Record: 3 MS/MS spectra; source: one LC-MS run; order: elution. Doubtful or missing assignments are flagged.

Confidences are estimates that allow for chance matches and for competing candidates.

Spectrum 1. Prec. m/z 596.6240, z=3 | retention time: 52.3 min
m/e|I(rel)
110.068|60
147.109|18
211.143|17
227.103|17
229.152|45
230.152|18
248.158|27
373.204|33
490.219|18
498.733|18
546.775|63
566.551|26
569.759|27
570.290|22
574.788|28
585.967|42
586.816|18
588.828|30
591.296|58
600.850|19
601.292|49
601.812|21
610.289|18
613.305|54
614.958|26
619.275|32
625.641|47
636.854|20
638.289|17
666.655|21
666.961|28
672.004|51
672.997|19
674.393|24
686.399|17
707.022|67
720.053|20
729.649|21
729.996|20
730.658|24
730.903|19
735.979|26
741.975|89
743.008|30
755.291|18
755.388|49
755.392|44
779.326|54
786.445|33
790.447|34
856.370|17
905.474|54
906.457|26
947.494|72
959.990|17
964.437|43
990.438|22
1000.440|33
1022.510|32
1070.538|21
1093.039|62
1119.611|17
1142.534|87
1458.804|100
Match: unidentified

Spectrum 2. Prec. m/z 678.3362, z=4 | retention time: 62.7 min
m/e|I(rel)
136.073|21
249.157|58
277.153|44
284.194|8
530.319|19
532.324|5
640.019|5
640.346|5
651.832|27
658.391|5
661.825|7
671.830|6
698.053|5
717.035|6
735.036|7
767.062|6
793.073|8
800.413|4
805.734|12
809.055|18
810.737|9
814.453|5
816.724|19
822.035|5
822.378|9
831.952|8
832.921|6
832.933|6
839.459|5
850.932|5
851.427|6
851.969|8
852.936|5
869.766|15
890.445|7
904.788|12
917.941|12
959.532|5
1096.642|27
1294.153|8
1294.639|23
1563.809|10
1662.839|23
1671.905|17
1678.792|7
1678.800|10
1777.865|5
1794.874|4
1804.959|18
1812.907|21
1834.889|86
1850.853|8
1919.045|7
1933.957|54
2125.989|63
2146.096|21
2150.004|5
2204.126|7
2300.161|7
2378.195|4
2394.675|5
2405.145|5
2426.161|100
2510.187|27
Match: no confident match

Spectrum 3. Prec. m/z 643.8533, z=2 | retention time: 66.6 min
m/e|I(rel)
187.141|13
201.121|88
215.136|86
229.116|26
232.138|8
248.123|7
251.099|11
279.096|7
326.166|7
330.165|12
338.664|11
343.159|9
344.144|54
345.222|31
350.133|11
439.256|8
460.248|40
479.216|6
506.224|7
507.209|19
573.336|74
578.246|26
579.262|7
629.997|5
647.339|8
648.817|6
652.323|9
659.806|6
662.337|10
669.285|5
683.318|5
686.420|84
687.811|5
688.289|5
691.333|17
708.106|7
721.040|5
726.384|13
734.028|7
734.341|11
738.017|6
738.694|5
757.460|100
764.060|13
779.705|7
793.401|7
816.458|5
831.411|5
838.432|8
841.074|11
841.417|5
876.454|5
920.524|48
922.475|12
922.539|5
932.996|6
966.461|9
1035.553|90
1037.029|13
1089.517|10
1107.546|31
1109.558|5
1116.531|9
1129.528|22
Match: no reliable match

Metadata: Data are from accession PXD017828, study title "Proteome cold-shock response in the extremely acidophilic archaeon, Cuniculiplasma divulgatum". The sample derives from Cuniculiplasma divulgatum. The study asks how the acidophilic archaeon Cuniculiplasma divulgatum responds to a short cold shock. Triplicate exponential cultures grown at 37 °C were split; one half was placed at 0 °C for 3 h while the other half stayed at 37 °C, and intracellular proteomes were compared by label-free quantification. Sample details: strain: S5 (JCM 30642T); material: cells; medium: modified DSMZ medium 88. The digest was prepared with trypsin.